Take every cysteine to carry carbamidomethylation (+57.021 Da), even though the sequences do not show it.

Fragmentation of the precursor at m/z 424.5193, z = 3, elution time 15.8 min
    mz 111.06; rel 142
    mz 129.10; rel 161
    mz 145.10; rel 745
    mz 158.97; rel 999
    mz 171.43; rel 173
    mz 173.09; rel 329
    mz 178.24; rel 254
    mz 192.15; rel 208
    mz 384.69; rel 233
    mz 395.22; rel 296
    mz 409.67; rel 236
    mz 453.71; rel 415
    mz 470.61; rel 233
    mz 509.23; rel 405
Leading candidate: TAESDATHHM[+15.9949]R - 60%
Measured neutral mass: 1270.536 Da
Ion assignments: 145.10 [a2], 173.09 [b2], 384.69 [y6^2]

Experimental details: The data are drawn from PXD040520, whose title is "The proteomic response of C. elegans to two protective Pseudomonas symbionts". Sample origin: Caenorhabditis elegans. The study asks how two protective Pseudomonas isolates from the natural C. elegans microbiota change the host proteome. Wild-type worms were raised on peptone-free medium plates with lawns of P. lurida MYb11, P. fluorescens MYb115 or the control E. coli OP50, and were harvested as young adults, with four biological replicates per diet. Sample conditions: material: whole body; genotype: wild type; treatment: Pseudomonas lurida MYb11; time: 12 h post L4 (young adult); medium: peptone-free medium plates. The enzyme used for digestion was trypsin. MS2 spectra: HCD, acquired on Orbitrap Fusion Lumos.